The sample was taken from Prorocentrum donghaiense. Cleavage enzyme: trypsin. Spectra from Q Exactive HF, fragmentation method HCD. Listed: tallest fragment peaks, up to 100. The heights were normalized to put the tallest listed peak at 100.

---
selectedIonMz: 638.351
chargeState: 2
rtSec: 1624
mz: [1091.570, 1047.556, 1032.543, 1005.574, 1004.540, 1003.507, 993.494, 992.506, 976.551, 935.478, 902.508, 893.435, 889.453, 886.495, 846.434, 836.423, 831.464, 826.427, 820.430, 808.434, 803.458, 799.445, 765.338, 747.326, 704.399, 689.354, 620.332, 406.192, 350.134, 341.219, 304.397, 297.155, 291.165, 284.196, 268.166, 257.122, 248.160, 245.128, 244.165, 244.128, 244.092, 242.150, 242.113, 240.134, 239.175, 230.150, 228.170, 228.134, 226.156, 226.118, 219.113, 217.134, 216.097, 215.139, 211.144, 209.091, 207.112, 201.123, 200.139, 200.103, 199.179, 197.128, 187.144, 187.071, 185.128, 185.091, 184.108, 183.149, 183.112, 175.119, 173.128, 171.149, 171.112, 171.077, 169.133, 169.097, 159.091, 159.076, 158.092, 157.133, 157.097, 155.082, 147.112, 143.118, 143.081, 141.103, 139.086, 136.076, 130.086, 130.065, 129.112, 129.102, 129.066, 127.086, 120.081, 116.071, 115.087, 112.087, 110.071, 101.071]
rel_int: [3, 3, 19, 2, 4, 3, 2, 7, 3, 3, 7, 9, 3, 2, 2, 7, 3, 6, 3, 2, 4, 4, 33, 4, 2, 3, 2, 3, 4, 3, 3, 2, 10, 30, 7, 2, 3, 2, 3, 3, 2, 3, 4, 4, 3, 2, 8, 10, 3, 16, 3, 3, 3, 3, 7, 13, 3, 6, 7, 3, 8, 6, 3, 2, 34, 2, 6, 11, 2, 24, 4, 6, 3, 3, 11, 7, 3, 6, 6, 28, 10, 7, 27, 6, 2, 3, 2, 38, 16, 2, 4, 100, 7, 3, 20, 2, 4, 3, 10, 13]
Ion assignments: 147.112 = y_1, 291.165 = y_3, 406.192 = y_4, 765.338 = y_7, 893.435 = y_8, 992.506 = y_9, 1091.570 = y_10, 185.128 = b_2, 284.196 = b_3, 129.102 = y_1-H2O, 130.086 = y_1-NH3, 747.326 = y_7-H2O, 157.133 = a_2, 120.081 = immonium F
Peptide candidates:
* AIVVKPFDDGSK (99%)
Chemical formula: C58H94N14O18; Explained intensity: 41%; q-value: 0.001; Order not fixed by the main ion series: A1-I2, P6-D8, G10-S11